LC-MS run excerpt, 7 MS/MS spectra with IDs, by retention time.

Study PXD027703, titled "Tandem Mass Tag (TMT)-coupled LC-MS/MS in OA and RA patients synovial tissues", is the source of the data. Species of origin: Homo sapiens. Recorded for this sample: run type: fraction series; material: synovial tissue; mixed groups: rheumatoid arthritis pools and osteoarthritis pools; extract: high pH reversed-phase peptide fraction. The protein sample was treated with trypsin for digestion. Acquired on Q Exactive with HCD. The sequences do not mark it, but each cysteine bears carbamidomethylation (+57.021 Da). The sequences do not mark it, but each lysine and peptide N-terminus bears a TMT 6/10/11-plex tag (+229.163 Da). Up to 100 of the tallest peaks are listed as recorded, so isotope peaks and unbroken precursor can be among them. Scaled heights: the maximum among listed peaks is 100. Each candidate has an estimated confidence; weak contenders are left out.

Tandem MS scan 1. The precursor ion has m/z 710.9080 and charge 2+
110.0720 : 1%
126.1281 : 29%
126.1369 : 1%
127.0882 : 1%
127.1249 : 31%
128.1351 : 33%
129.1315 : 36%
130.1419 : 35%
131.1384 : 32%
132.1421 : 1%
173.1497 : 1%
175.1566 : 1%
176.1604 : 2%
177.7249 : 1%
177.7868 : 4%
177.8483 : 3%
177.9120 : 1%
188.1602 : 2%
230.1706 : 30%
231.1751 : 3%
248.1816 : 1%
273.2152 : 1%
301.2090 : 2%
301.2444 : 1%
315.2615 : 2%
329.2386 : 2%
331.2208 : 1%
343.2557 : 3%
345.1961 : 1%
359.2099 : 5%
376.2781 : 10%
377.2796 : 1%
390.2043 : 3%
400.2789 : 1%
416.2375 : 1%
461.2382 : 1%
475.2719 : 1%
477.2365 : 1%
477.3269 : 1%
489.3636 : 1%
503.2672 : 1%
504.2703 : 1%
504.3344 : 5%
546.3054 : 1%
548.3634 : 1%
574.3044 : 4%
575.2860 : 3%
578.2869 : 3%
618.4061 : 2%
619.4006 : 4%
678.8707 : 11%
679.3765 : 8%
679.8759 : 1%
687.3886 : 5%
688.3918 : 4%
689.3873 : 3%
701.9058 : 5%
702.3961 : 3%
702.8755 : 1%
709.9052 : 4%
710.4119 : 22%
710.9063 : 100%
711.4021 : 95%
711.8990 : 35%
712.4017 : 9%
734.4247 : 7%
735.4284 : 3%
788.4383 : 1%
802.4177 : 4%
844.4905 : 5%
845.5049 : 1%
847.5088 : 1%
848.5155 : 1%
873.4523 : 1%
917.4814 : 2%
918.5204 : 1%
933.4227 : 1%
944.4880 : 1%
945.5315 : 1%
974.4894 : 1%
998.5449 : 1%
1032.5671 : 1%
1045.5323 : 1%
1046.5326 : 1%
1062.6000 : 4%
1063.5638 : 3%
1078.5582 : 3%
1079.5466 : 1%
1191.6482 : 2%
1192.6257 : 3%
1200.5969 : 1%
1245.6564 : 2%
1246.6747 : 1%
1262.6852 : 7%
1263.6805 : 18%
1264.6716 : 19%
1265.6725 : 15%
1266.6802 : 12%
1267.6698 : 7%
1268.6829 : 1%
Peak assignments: y1 +K 376.28, y3 +GA 504.33, y5 +TE 734.42, y6 +L 847.51, y9 +GSA 1062.60, b1 +E 359.21, b2 +G 416.24, b3 +S 503.27, b4 +A 574.30, b5 +L 687.39, b6 +T 788.44, b7 +E 917.48, b8 +G 974.49, b9 +A 1045.53, a1 331.22, a3 475.27, a4 546.31, precursor-H2O^2 701.91, precursor-NH3^2 702.40, precursor^2 710.91, cleaved tag 230.17, reporter 126.13, reporter 126.14, reporter 127.12, reporter 128.14, reporter 129.13, reporter 130.14, reporter 131.14, reporter+i 132.14, cleaved tag+i 231.18, y1+i 377.28, b3+i 504.27, b5+i 688.39, precursor^2+i 711.40, precursor^2+2i 711.90, precursor^2+3i 712.40, y5+i 735.43, y6+i 848.52, b9+i 1046.53
ID: EGSALTEGAK
How sure: 0.99
Modifications: only the fixed ones
Chemical formula: C55[13C]8H107N13[15N]2O21
Matched intensity: 71%
Cleavages seen: 9 of 9
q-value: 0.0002
Residues the ladder does not order: none

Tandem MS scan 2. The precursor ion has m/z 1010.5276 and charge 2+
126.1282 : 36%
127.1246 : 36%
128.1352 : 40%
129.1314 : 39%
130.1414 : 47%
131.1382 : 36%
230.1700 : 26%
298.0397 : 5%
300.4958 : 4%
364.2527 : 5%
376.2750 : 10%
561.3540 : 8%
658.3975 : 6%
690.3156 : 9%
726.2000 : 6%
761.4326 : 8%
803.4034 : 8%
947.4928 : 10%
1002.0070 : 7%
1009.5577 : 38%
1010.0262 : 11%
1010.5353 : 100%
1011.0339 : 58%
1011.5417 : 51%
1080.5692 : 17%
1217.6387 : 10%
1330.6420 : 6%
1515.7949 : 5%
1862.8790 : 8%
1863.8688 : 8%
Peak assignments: y1 +K 376.28, y4 +GGA 561.35, y6 +AE 761.43, y9 +GYV 1080.57, y10 +H 1217.64, b5 690.32, b6 +L 803.40, b11 1330.64, precursor-NH3^2 1002.01, cleaved tag 230.17, reporter 126.13, reporter 127.12, reporter 128.14, reporter 129.13, reporter 130.14, reporter 131.14
ID: DSSGNLHGYVAEGGAK
How sure: 0.90
Modifications: only the fixed ones
Chemical formula: C81[13C]8H140N22[15N]2O29
Matched intensity: 52%
Cleavages seen: 7 of 15
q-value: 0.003
Residues the ladder does not order: D1-N5, G8-V10, G13-A15

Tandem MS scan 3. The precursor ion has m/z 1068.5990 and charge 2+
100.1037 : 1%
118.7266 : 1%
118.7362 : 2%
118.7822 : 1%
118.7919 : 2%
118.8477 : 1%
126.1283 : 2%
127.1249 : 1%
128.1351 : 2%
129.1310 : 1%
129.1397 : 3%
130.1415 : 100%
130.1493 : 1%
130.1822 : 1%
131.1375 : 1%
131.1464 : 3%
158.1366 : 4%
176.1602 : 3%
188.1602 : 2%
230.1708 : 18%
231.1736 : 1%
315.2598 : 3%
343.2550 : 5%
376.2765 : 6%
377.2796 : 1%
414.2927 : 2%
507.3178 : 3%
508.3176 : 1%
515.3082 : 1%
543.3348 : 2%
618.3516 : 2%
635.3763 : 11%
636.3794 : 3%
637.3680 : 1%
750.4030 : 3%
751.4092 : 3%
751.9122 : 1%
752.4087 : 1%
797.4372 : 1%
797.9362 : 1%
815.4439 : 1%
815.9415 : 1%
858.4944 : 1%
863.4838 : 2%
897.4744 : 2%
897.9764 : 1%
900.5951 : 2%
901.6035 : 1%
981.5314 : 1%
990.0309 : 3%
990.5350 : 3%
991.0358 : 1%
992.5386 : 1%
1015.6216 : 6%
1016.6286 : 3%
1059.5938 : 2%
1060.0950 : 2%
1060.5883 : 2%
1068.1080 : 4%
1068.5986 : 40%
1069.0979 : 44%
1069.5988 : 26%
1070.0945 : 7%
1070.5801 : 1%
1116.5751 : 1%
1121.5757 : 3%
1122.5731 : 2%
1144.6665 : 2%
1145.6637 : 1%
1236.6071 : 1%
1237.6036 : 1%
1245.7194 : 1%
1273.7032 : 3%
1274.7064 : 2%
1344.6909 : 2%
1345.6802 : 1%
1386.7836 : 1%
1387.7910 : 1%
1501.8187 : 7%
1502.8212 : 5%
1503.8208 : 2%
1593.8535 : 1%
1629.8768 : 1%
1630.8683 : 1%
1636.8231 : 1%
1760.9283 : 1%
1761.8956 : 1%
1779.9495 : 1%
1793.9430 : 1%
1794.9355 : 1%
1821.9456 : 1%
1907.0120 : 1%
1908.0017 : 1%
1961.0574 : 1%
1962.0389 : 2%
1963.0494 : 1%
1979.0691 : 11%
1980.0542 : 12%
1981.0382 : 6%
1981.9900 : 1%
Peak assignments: y1 +K 376.28, y2 +M 507.32, y3 +Q 635.38, y4 +D 750.40, y5 +I 863.48, y6 +E 992.54, y7 +E 1121.58, y8 +D 1236.61, y9 +K 1593.85, y9^2 797.44, y11 +AE 1793.94, y11^2 897.47, b1 +I 343.26, b2 +A 414.29, b3 +E 543.33, b4 +K 900.60, b5 +D 1015.62, b6 +E 1144.67, b7 +E 1273.70, b8 +I 1386.78, b9 +D 1501.82, b10 +Q 1629.88, b10^2 815.44, b11 +M 1760.93, y3-NH3 618.35, a1 315.26, a7 1245.72, precursor-H2O^2 1059.59, precursor^2 1068.60, cleaved tag 230.17, reporter 126.13, reporter 127.12, reporter 128.14, reporter 129.13, reporter 129.14, reporter 130.14, reporter 131.14, reporter 131.15, cleaved tag+i 231.17, y1+i 377.28, y2+i 508.32, y3+i 636.38, y4+i 751.41, y4+2i 752.41, y9^2+i 797.94, b10^2+i 815.94, y11^2+i 897.98, b4+i 901.60, b5+i 1016.63, precursor-H2O^2+i 1060.10, precursor-H2O^2+2i 1060.59, precursor^2+i 1069.10, precursor^2+2i 1069.60, precursor^2+3i 1070.09, y7+i 1122.57, b6+i 1145.66, y8+i 1237.60, b7+i 1274.71, b8+i 1387.79, b9+i 1502.82, b9+2i 1503.82, b10+i 1630.87, y11+i 1794.94
ID: IAEKDEEIDQMK
How sure: 0.99
Modifications: only the fixed ones
Chemical formula: C84[13C]12H161N18[15N]3O30S
Matched intensity: 82%
Cleavages seen: 11 of 11
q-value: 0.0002
Residues the ladder does not order: none

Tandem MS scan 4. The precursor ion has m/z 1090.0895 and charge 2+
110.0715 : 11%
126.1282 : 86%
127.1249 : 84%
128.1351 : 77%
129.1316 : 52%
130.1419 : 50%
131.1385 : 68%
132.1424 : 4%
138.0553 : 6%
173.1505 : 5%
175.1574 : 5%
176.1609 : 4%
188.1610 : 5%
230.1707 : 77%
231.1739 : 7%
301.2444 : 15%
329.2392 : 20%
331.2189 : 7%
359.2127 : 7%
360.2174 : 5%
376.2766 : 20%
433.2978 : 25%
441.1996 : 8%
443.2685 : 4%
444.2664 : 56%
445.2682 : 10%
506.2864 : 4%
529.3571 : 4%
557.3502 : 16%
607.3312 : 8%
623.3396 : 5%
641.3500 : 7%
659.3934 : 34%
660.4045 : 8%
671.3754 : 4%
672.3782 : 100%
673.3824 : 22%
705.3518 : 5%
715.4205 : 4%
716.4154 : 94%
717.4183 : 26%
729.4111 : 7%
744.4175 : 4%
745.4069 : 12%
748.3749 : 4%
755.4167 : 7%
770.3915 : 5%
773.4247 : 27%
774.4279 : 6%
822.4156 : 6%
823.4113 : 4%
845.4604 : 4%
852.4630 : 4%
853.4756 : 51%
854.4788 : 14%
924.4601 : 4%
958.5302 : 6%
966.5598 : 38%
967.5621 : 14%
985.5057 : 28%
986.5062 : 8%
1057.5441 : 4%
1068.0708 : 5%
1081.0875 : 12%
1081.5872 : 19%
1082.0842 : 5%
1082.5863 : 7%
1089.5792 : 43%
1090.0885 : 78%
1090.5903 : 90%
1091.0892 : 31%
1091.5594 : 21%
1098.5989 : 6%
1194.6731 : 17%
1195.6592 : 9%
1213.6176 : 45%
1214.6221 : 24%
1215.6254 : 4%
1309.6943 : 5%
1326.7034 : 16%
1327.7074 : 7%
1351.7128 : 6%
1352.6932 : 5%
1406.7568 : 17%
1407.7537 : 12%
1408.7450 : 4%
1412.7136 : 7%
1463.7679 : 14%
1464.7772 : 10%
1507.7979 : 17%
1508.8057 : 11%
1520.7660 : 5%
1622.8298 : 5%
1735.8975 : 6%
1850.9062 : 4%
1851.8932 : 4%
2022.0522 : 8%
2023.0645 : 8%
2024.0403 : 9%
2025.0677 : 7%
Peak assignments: y1 +K 376.28, y2 +G 433.30, y4 +PE 659.39, y5 +G 716.42, y6 +H 853.48, y7 +I 966.56, y8 +D 1081.59, y9 +I 1194.67, y10 +D 1309.69, y11 +P 1406.76, y12 +T 1507.80, y13 +D 1622.83, y14 +I 1735.90, b1 +V 329.24, b2 +D 444.27, b3 +I 557.35, b4 +D 672.38, b5 +T 773.42, b7 +PD 985.51, b8 +I 1098.60, b9 +D 1213.62, b10 +I 1326.70, b11 +H 1463.77, b5-H2O 755.42, b6-H2O 852.46, a1 301.24, a3 529.36, precursor-H2O^2 1081.09, precursor^2 1090.09, internal PDID 441.20, H immonium 110.07, cleaved tag 230.17, reporter 126.13, reporter 127.12, reporter 128.14, reporter 129.13, reporter 130.14, reporter 131.14, reporter+i 132.14, cleaved tag+i 231.17, b2+i 445.27, b4+i 673.38, y5+i 717.42, b5+i 774.43, y6+i 854.48, y7+i 967.56, b7+i 986.51, y8+i 1082.59, precursor^2+i 1090.59, precursor^2+2i 1091.09, b9+i 1214.62, b9+2i 1215.63, b10+i 1327.71, y11+i 1407.75, y11+2i 1408.75, b11+i 1464.78, y12+i 1508.81
ID: VDIDTPDIDIHGPEGK
How sure: 0.99
Modifications: only the fixed ones
Chemical formula: C90[13C]8H157N21[15N]2O32
Matched intensity: 85%
Cleavages seen: 14 of 15
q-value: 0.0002
Residues the ladder does not order: P13-E14

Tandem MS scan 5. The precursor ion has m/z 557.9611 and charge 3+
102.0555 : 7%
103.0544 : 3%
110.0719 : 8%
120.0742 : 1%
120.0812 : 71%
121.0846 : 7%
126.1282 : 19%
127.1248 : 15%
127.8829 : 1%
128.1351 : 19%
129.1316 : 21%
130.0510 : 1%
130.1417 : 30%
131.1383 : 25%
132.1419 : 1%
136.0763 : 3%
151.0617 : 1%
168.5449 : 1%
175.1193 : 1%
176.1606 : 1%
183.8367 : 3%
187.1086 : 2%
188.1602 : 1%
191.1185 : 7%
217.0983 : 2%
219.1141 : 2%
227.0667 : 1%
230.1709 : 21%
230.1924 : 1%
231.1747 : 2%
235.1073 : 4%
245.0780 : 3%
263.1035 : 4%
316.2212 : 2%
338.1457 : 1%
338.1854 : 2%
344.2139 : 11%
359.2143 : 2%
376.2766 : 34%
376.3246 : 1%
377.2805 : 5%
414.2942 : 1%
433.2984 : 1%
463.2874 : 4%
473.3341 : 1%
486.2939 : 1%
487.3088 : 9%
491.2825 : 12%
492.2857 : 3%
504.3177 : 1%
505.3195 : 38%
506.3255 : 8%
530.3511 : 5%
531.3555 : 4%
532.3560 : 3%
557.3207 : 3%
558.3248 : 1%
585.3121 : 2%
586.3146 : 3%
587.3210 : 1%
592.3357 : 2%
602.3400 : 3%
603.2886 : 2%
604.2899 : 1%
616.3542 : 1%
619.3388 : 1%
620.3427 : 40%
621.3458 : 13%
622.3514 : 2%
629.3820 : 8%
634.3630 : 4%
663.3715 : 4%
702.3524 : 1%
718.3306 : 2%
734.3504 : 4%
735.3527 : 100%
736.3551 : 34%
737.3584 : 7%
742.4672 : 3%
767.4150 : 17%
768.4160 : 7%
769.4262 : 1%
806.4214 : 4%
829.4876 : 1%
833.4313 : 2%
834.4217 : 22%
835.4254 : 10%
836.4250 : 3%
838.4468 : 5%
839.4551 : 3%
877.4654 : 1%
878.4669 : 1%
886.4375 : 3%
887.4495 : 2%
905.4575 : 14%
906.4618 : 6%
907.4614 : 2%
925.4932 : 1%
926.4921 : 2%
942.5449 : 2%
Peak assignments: y1 +K 376.28, y2 +E 505.32, y3 +D 620.34, y4 +F 767.42, y5 +A 838.45, b1 +N 344.21, b2 +F 491.28, b4 +ED 735.35, b5 +V 834.42, b6 +A 905.46, y2-H2O 487.31, y3-H2O 602.34, b4-NH3 718.33, a1 316.22, a2 463.29, a3 592.34, a5 806.42, a6 877.47, internal AF-CO 191.12, internal AF 219.11, internal ED-H2O 227.07, internal FD-CO 235.11, internal ED 245.08, internal FD 263.10, E immonium 102.06, F immonium 120.08, cleaved tag 230.17, reporter 126.13, reporter 127.12, reporter 128.14, reporter 129.13, reporter 130.14, reporter 131.14, F immonium+i 121.08, reporter+i 132.14, cleaved tag+i 231.17, y1+i 377.28, b2+i 492.29, y2+i 506.33, y3+i 621.35, y3+2i 622.35, b4+i 736.36, b4+2i 737.36, y4+i 768.42, y4+2i 769.43, b5+i 835.43, b5+2i 836.43, y5+i 839.46, a6+i 878.47, b6+i 906.46, b6+2i 907.46
ID: NFEDVAFDEK
How sure: 0.99
Modifications: only the fixed ones
Chemical formula: C70[13C]8H116N14[15N]2O24
Matched intensity: 87%
Cleavages seen: 8 of 9
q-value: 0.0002
Residues the ladder does not order: E3-D4

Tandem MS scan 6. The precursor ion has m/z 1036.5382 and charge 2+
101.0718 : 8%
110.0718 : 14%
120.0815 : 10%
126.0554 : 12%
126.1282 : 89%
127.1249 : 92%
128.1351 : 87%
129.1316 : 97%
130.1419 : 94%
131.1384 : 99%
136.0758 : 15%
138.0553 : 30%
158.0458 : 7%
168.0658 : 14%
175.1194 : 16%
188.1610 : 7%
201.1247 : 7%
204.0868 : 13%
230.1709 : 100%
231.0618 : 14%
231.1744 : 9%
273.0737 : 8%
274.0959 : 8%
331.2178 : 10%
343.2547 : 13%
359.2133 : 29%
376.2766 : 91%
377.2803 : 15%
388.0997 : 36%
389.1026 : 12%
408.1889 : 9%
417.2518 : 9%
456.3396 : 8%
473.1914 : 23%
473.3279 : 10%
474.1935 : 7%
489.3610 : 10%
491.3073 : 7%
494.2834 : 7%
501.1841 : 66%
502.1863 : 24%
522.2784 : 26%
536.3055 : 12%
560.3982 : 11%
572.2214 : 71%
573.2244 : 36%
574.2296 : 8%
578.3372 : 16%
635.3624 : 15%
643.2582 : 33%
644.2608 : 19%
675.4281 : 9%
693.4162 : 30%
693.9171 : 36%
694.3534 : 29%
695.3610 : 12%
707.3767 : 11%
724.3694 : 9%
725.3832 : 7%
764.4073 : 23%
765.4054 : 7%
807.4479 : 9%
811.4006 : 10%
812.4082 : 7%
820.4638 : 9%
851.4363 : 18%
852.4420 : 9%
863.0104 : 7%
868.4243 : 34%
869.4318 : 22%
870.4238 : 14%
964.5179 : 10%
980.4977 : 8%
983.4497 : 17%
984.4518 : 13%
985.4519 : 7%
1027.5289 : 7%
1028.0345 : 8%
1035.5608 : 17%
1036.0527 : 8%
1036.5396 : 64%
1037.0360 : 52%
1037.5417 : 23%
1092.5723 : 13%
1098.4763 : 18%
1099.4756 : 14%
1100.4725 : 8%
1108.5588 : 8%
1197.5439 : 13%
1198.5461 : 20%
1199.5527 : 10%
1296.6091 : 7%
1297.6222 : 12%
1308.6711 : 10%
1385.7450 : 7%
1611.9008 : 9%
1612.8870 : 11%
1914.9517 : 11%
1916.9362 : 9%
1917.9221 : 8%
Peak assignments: y1 +K 376.28, y2 +D 491.31, y3 +S 578.34, y4 +E 707.38, y5 +L 820.46, y6 +C 980.50, y7 +Q 1108.56, y9 +SL 1308.67, b1 +E 359.21, b2 +Y 522.28, b3 +L 635.36, b4 +E 764.41, b5 +S 851.44, b6 +L 964.52, b7 +Q 1092.57, a1 331.22, a2 494.28, precursor-H2O^2 1027.53, precursor^2 1036.54, Q immonium 101.07, Y immonium 136.08, cleaved tag 230.17, reporter 126.13, reporter 127.12, reporter 128.14, reporter 129.13, reporter 130.14, reporter 131.14, cleaved tag+i 231.17, y1+i 377.28, b4+i 765.41, b5+i 852.44, precursor-H2O^2+i 1028.03, precursor^2+i 1037.04, precursor^2+2i 1037.54
ID: EYLESLQCLESDK
How sure: 0.99
Modifications: only the fixed ones
Chemical formula: C84[13C]8H148N18[15N]2O31S
Matched intensity: 53%
Cleavages seen: 12 of 12
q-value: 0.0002
Residues the ladder does not order: none

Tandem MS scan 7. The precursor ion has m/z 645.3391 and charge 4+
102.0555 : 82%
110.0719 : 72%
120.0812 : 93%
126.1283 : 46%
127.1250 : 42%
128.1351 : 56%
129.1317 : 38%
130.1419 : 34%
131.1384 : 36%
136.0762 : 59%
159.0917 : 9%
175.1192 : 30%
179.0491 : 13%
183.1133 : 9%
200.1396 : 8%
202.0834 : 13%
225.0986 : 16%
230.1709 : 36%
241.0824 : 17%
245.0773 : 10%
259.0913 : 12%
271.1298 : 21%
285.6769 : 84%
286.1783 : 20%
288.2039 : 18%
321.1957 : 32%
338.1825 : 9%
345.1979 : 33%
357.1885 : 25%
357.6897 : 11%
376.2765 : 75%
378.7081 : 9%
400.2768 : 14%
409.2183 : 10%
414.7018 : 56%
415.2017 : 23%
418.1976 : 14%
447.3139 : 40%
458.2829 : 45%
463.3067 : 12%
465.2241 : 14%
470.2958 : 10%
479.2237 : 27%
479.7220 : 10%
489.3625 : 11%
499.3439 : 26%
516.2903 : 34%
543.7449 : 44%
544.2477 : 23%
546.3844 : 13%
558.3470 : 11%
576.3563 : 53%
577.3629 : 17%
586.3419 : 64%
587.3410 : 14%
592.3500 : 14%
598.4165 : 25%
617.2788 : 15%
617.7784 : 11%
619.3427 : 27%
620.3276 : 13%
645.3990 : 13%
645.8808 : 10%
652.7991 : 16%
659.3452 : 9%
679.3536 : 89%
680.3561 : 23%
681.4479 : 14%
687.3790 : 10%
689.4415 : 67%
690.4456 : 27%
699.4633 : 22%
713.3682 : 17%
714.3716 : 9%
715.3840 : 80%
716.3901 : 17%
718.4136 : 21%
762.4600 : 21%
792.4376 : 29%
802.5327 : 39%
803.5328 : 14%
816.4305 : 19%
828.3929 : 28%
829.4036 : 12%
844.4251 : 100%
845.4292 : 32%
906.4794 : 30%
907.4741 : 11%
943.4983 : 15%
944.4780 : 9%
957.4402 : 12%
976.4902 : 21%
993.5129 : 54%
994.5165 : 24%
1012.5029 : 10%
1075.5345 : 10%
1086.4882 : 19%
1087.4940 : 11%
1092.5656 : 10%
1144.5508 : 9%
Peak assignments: y1 +K 376.28, y2 +A 447.31, y3 +E 576.36, y4 +I 689.44, y5 +L 802.53, y6^2 +H 470.30, b1 +D 345.20, y3-H2O 558.35, b5-CH4SO 713.37, b6-CH4SO 828.39, b7-CH4SO 957.44, b8-CH4SO 1086.49, internal SHL 338.18, internal LASH 409.22, E immonium 102.06, H immonium 110.07, F immonium 120.08, cleaved tag 230.17, reporter 126.13, reporter 127.13, reporter 128.14, reporter 129.13, reporter 130.14, reporter 131.14, y3+i 577.36, y4+i 690.45, b5-CH4SO+i 714.37, y5+i 803.53, b6-CH4SO+i 829.40, b8-CH4SO+i 1087.49
ID: DGM(+15.99)LDDEEFALASHLIEAK
How sure: 0.90
Modifications: oxidation on M3
Chemical formula: C107[13C]8H182N24[15N]2O38S
Matched intensity: 38%
Cleavages seen: 7 of 18
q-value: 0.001
Residues the ladder does not order: G2-S13
Likely co-fragmented peptide: DLQEEVSNLYNNIR, charge 3, m/z 646.00; its peaks: y1 175.12, y2 288.20, b2 458.28, y4 516.29, b3 586.34, y5 679.35, b4 715.38, y6 792.44, b5 844.43, y7 906.48, b6 943.50, y8 993.51